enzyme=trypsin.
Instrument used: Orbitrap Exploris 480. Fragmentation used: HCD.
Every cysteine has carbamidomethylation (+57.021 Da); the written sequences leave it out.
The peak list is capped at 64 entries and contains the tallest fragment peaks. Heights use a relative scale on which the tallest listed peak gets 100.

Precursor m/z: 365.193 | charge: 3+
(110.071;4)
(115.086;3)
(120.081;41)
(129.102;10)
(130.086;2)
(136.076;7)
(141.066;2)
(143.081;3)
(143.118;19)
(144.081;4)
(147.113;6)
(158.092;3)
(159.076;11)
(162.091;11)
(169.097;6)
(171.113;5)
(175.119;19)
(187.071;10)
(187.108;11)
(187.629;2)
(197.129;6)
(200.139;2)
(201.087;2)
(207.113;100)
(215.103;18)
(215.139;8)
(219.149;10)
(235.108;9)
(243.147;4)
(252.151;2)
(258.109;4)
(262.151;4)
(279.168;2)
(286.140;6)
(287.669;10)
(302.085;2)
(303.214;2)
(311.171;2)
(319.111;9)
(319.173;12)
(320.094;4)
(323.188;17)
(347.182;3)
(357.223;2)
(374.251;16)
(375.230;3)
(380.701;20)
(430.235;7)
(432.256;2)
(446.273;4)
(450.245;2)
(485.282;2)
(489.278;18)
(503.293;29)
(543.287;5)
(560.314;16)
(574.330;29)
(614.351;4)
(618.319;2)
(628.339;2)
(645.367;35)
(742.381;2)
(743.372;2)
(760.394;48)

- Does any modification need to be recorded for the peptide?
  The answer is no.

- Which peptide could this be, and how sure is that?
  SFVDAAEAKR
Confidence: secure

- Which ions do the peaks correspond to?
  a2: 207.113
y7: 760.394
Imm-F: 120.081
y6: 645.367
y5: 574.330
y4: 503.293
y7^2: 380.701
y1: 175.119
int VD: 215.103
y6^2: 323.188
y3: 374.251
int VD-28: 187.108
int DA-28: 159.076
int DA: 187.071
y5^2: 287.669
b2: 235.108
y8^2: 430.235
int VDA: 286.140
y4-18^2: 243.147
int DAA: 258.109
int AA: 143.081
int AA-28: 115.086
y1-17: 158.092
y3-17: 357.223
y2: 303.214
y7-17: 743.372
int AK: 200.139
int AE: 201.087
y7-18: 742.381
y6-17: 628.339
y3^2: 187.629
y4-18: 485.282
y4^2: 252.151

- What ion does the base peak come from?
  m/z 207.113, ion a2, the first 2 residues (SF), charge 1+, minus CO.

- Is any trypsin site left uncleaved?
  1 found, after K9.